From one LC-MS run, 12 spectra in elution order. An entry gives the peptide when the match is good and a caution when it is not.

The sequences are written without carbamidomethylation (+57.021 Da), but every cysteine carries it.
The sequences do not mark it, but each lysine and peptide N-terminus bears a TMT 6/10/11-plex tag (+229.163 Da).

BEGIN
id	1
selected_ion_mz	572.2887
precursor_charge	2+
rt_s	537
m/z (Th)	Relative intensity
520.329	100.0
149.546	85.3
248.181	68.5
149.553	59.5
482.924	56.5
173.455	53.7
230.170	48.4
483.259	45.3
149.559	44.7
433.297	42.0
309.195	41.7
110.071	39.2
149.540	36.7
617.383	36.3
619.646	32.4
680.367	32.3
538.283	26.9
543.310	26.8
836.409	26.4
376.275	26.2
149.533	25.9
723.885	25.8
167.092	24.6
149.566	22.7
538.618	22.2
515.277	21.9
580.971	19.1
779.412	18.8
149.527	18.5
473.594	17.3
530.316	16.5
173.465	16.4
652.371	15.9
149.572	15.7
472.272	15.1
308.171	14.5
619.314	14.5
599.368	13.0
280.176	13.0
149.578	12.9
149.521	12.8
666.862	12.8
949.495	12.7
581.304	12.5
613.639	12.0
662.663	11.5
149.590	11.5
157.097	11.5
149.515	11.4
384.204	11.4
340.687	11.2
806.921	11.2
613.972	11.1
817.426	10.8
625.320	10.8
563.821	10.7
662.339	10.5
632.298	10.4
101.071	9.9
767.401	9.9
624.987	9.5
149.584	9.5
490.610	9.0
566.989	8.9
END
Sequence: none found

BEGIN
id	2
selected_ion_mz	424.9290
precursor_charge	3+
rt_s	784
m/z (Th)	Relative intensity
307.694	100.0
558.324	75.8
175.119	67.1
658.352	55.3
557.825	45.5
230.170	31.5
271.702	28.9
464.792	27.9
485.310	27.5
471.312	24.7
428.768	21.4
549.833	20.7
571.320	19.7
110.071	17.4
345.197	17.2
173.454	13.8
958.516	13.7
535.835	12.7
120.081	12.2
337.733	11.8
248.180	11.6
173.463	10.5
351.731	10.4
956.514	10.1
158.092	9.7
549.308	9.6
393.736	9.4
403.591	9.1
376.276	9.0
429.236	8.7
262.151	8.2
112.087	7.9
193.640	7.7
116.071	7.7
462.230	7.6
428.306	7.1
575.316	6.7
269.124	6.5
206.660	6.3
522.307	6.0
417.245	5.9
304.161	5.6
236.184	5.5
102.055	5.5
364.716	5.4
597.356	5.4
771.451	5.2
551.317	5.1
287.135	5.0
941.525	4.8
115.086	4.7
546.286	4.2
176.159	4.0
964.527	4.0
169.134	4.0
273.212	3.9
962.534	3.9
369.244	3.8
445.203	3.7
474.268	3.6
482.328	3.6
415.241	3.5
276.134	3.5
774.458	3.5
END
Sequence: DKPGLER
Probability: 95%
Other candidates: none in contention
Molecular formula: C50[13C]8H99N13[15N]2O16
Share of listed intensity explained: 31%
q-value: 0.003
Protein: Cytohesin-2 (CYTH2, Q99418)
Residues: 206-212
Taxon: Homo sapiens
Order not fixed by the main ion series: none
Fragment matches: 102.055 is E immonium, 112.087 is R-17 immonium, 158.092 is y1-17, 175.119 is y1, 230.170 is whole tag, 287.135 is y2-17, 304.161 is y2, 345.197 is b1, 351.731 is b2^2, 417.245 is y3, 428.768 is b4^2, 464.792 is y6^2, 474.268 is y4, 485.310 is b5^2, 549.833 is b6^2, 571.320 is y5

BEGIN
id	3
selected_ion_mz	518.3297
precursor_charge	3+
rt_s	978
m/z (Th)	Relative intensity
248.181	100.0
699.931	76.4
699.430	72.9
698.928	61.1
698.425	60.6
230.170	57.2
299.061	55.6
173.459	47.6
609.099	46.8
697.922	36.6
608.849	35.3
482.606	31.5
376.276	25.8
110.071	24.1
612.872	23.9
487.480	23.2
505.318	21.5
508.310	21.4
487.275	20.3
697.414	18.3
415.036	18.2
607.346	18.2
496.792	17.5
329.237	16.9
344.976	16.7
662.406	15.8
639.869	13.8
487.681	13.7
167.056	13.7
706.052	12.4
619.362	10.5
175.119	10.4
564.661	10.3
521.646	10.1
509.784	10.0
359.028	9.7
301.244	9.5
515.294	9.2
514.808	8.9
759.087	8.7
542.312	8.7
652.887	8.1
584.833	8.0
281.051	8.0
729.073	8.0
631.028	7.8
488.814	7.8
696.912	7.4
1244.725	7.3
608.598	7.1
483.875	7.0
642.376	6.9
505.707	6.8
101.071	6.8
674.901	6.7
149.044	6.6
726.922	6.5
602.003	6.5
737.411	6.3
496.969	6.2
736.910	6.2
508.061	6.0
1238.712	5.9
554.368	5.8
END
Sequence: unassigned

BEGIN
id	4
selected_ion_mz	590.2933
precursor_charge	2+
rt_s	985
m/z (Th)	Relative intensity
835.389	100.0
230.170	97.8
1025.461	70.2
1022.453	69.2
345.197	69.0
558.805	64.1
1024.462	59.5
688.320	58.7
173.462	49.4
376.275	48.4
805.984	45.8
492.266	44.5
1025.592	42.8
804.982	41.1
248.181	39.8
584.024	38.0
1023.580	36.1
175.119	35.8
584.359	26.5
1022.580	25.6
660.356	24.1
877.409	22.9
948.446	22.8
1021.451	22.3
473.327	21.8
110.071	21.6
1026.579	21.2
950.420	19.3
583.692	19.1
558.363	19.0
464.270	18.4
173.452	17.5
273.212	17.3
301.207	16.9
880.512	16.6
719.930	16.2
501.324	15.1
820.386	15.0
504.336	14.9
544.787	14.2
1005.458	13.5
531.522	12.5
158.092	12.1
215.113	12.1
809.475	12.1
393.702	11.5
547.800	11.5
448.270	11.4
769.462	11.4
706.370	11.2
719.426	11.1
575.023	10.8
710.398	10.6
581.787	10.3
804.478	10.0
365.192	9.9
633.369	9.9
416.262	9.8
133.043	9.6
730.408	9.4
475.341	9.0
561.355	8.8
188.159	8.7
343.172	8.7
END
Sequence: DFPACGAGR
Probability: 95%
Other candidates: none in contention
Molecular formula: C47[13C]4H79N14[15N]O15S
Share of listed intensity explained: 33%
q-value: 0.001
Protein: Nuclear protein 2 (NUPR2, A6NF83)
Residues: 39-47
Taxon: Homo sapiens
Order not fixed by the main ion series: P3-A4
Fragment matches: 133.043 is C(cam) immonium, 158.092 is y1-17, 175.119 is y1, 215.113 is y2-17, 230.170 is whole tag, 343.172 is y4-17, 345.197 is b1, 464.270 is a2, 492.266 is b2, 660.356 is b4, 688.320 is y7, 820.386 is b5, 835.389 is y8, 877.409 is b6, 948.446 is b7, 1005.458 is b8

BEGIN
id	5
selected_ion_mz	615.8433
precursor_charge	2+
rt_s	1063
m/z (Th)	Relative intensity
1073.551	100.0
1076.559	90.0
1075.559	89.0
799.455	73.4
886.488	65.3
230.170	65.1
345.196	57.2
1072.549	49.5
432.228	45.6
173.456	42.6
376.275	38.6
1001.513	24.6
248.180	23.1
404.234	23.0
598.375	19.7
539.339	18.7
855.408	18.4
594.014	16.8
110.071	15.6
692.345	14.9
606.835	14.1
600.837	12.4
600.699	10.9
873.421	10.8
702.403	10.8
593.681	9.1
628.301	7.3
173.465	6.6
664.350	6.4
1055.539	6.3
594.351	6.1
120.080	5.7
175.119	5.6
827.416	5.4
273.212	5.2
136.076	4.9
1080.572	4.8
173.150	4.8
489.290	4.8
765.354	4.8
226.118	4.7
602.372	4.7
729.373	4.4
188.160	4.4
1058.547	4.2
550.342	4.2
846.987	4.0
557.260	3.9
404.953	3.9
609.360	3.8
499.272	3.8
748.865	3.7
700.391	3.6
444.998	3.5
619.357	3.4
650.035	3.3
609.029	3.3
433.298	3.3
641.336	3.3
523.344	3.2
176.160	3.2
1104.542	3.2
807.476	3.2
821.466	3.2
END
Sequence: unknown

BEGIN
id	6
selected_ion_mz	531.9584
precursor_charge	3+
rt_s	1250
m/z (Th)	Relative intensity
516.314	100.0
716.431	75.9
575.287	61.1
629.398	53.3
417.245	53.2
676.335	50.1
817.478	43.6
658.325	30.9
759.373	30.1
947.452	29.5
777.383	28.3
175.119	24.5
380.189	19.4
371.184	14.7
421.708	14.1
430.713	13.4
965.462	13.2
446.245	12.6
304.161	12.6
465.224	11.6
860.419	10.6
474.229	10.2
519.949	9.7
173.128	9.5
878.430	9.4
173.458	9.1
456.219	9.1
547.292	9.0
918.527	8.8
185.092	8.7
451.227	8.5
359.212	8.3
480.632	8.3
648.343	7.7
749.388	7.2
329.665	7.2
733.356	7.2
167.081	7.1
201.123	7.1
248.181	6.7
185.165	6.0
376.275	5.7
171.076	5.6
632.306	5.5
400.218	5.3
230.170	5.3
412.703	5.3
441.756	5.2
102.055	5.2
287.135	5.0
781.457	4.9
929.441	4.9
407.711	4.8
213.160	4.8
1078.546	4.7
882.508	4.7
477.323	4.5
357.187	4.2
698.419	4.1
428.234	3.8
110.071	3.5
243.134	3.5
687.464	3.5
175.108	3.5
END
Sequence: unassigned

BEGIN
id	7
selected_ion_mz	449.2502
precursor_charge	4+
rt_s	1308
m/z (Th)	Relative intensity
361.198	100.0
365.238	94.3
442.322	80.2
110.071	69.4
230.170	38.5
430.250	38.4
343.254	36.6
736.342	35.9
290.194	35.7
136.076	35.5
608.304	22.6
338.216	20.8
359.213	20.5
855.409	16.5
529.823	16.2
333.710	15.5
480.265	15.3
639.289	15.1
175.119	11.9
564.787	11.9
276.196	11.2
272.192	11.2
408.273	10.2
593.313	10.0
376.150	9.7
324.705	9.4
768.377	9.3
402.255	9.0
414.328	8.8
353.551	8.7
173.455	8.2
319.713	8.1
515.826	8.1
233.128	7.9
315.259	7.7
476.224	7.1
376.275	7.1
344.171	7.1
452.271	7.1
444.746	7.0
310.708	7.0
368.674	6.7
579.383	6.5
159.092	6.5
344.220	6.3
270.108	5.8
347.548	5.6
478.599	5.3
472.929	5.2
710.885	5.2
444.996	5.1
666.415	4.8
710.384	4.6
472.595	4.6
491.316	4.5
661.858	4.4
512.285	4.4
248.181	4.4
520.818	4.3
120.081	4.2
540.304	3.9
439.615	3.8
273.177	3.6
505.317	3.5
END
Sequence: unknown

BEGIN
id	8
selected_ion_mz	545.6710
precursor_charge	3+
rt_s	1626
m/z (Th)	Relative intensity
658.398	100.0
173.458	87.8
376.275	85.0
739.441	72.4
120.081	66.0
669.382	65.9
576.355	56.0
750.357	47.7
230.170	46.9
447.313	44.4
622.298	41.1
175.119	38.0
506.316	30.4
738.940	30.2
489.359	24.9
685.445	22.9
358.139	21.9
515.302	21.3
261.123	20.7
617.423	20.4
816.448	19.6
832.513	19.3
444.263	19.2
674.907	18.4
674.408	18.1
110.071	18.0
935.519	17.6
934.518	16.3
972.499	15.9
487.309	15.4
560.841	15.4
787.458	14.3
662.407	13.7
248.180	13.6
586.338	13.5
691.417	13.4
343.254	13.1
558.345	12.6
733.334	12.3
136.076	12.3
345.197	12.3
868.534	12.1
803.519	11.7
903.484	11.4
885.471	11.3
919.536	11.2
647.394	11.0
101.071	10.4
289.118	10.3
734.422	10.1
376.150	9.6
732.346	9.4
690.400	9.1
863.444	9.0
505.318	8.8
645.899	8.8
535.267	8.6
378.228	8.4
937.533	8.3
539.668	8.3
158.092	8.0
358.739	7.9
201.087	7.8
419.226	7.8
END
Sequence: KEGLSFLGGLR
Probability: 60%
Other candidates: another sequence or form [40%]
Fragment matches: 120.081 is F immonium, 158.092 is y1-17, 175.119 is y1, 230.170 is whole tag, 358.739 is b2^2, 487.309 is b5^2, 539.668 is precursor-18^3, 560.841 is b6^2, 645.899 is b8^2, 662.407 is y6, 674.408 is b9^2, 674.907 is b9^2 iso1, 919.536 is y9
Probable co-eluting peptide: IYYFSSAEAK, 3+, precursor 546.31. Ions: 376.275 is y1, 447.313 is y2, 506.316 is b2, 576.355 is y3, 647.394 is y4, 669.382 is b3, 734.422 is y5, 816.448 is b4, 903.484 is b5

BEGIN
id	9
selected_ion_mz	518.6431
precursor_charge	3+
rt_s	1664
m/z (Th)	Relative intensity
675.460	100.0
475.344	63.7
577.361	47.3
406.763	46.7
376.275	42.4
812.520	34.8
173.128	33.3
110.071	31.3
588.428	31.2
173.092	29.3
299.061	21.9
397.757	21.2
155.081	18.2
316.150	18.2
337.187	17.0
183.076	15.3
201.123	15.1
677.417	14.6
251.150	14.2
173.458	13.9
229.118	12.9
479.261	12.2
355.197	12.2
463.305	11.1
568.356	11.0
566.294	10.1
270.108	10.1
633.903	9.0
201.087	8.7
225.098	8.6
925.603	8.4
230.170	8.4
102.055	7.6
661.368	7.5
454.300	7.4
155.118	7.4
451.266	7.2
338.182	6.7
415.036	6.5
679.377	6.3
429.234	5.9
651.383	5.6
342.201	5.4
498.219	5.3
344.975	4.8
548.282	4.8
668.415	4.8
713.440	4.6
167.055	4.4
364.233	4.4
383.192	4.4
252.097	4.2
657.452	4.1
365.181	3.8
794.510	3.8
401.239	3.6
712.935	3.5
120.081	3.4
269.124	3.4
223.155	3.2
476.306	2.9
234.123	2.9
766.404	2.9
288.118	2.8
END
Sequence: not identified

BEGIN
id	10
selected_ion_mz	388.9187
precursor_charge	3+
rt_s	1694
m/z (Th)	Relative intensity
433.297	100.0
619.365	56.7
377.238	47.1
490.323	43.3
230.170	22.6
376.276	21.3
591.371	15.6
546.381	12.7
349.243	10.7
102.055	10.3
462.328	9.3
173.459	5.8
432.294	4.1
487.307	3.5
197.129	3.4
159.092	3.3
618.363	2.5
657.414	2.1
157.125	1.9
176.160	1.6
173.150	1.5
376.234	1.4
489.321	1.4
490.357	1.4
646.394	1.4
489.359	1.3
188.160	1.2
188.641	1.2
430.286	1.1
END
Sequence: no peptide assigned

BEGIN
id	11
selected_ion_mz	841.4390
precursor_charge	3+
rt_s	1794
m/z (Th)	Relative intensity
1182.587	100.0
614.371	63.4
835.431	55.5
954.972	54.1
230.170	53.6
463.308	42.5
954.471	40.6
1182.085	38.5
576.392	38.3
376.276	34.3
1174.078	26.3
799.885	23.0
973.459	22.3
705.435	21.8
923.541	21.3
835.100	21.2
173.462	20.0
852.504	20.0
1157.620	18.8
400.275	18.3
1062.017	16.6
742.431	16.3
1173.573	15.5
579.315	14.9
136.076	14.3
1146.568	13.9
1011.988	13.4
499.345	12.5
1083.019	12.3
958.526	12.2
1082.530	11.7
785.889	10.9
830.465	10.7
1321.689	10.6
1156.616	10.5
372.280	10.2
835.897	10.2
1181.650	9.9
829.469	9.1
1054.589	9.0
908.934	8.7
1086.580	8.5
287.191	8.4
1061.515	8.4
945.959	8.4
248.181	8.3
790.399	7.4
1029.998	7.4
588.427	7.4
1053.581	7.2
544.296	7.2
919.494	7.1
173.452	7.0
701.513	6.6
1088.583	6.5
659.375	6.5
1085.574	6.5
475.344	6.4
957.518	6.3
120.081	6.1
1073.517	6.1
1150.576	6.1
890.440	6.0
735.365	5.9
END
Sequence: not identified

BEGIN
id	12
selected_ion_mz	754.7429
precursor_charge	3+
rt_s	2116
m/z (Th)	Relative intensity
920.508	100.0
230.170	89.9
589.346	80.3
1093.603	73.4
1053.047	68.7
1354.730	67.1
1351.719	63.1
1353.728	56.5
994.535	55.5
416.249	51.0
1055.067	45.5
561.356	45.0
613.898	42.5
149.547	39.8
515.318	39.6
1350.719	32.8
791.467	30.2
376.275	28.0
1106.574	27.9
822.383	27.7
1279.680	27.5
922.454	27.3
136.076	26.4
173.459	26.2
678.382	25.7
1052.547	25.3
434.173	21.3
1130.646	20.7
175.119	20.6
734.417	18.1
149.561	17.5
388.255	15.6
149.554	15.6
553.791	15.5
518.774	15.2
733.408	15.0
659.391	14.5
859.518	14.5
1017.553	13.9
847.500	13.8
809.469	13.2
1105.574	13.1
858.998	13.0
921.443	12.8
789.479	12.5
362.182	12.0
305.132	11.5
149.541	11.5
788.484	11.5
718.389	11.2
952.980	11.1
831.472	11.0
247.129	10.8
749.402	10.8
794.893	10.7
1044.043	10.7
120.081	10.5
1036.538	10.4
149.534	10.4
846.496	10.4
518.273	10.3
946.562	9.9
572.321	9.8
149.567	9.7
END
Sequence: no confident match

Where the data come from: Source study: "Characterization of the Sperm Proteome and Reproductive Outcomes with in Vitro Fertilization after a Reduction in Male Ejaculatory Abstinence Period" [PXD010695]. The sample analysed here came from Homo sapiens. Experimental condition: material: sperm from semen; clinical group: normal. The digest was prepared with trypsin. Tandem mass spectra were obtained on Orbitrap Fusion by means of HCD fragmentation.